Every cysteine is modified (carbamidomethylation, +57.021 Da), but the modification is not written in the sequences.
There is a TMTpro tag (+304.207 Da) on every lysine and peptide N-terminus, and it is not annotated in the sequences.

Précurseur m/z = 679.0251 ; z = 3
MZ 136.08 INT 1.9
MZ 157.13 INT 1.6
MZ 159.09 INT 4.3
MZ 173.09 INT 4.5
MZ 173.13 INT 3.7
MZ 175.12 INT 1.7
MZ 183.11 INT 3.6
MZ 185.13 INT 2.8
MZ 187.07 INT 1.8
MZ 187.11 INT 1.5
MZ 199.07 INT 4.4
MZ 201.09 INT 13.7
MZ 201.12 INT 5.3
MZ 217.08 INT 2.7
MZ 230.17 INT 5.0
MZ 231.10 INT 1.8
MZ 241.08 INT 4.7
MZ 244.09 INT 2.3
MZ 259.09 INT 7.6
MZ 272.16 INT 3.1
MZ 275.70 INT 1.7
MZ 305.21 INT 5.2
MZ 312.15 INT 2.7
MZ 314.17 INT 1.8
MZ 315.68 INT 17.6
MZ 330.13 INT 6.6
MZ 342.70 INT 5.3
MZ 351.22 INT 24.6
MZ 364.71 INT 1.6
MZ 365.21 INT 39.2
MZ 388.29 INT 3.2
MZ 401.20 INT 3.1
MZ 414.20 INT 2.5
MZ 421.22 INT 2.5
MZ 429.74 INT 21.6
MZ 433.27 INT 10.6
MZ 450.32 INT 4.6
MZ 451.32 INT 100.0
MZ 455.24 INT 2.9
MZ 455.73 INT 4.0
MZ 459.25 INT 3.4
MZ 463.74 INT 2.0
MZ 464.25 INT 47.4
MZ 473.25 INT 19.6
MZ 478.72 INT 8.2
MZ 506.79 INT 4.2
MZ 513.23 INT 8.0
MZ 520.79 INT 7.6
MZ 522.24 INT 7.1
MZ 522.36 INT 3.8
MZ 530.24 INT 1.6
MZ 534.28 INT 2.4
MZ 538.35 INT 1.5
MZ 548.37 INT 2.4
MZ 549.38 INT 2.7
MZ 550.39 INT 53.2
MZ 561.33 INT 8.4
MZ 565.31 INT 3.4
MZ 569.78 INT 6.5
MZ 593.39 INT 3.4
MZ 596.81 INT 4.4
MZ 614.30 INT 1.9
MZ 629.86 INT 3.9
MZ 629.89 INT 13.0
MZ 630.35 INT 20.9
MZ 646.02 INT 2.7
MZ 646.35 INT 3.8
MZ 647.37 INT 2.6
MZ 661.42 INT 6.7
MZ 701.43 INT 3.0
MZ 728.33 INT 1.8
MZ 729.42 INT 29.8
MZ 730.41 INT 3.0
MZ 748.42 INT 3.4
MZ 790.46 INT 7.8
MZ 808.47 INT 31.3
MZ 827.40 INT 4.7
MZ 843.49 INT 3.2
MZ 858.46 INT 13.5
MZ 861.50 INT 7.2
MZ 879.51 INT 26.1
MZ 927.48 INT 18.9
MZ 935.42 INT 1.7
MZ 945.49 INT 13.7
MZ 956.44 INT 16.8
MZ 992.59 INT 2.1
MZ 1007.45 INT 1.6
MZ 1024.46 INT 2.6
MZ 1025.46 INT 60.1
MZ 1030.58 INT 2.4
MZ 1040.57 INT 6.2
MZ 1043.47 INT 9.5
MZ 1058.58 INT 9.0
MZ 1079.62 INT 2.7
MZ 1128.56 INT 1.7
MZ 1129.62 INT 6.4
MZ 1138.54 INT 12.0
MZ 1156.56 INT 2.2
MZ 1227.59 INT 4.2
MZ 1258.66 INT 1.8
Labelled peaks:
  157.13 int. LA-CO
  173.09 int. AE-CO
  173.13 int. SL-CO
  183.11 int. SL-H2O
  185.13 int. LA
  199.07 int. ES-H2O
  201.09 int. AE
  201.12 int. SL
  217.08 int. ES
  231.10 int. EE-CO
  241.08 int. EE-H2O
  259.09 int. EE
  272.16 int. SLA
  275.70 y2++
  305.21 tag ion
  314.17 int. LAE
  330.13 int. AEE
  401.20 int. ESLA
  433.27 b1
  451.32 y1
  550.39 y2
  561.33 b2
  630.35 b3-H3PO4
  661.42 y3-H2O
  728.33 b3
  729.42 b4-H3PO4
  790.46 y4-H2O
  808.47 y4
  827.40 b4
  858.46 b5-H3PO4
  861.50 y5-H2O
  879.51 y5
  945.49 b6-H3PO4
  956.44 b5
  992.59 y6
  1025.46 b6-H2O
  1043.47 b6
  1058.58 b7-H3PO4
  1079.62 y7
  1128.56 a7
  1129.62 b8-H3PO4
  1138.54 b7-H2O
  1156.56 b7
  1227.59 b8
  1258.66 b9-H3PO4
Candidate sequences: {"QQS[Phospho]VESLAEEVK": "99%"}
Modifications: phosphorylation on S3
Chemical formula: C72[13C]14H146N17[15N]4O32P
Bond coverage: 10 of 11
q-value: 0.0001
From protein: Nesprin-2 (SYNE2, Q8WXH0)
Residues: 2779-2790
Taxon: Homo sapiens
Precursor neutral mass: 2034.053 Da
Order not shown by the fragments: none

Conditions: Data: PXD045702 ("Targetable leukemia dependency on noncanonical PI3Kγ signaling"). The origin of the sample is Homo sapiens. Experimental condition: extract: phosphopeptide enrichment (Fe-NTA). Proteolysis was carried out with trypsin. Setup: Orbitrap Fusion Lumos, HCD.